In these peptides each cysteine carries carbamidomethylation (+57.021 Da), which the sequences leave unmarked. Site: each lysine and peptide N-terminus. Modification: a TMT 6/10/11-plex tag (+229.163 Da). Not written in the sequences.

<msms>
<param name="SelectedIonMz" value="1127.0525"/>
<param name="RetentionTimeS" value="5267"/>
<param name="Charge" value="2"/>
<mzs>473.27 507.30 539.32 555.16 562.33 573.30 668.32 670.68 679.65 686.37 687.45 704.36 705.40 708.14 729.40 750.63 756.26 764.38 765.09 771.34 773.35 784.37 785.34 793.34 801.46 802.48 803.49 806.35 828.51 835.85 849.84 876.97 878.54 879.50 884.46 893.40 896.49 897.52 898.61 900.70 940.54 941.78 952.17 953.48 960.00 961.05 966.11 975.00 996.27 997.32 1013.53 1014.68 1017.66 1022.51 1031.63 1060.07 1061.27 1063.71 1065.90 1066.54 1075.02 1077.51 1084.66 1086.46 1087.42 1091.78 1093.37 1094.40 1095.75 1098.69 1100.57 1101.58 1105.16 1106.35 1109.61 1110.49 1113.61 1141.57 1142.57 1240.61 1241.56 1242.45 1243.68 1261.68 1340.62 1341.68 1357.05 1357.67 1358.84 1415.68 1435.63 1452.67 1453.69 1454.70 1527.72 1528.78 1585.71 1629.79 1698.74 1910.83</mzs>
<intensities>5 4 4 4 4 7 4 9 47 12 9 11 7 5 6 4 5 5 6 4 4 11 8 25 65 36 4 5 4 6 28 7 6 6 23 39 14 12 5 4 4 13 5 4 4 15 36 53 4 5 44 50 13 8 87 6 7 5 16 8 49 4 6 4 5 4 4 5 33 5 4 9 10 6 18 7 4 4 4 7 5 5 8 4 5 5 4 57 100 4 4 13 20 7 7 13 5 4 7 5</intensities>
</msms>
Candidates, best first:
- NWRDPDQTDGLGLSYLSS, 98%
Monoisotopic mass: 2252.0912 Da; Share of listed intensity explained: 30%; Bonds covered: 7 of 17; Observed mass: 2252.090 Da
Marked peaks: 668.32: b3-H2O | 679.65: b9²⁺ | 686.37: b3 | 784.37: b4-NH3 | 785.34: b4-NH3 isotope | 801.46: b4 | 802.48: b4 isotope | 878.54: y9-H2O | 896.49: y9 | 1013.53: b6 | 1075.02: b17²⁺ | 1113.61: a7 | 1141.57: b7 | 1240.61: y12 | 1241.56: y12 isotope | 1340.62: b9-NH3 | 1357.67: b9 | 1435.63: y14-NH3 | 1452.67: y14 | 1527.72: b11

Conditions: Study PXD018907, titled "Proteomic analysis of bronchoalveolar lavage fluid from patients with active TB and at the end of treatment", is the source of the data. Sample organism: Homo sapiens. Sample conditions: material: bronchoalveolar lavage fluid supernatant; mixed groups: active TB pretreatment and end of treatment in one TMT set; extract: albumin and IgG depleted, C18 StageTip fractionated peptides; fraction: fraction 3. Proteins were proteolysed with trypsin. The mass spectrometer used was Orbitrap Fusion Lumos, with CID as the fragmentation method. The fragment scans are low resolution (about ±0.5 m/z).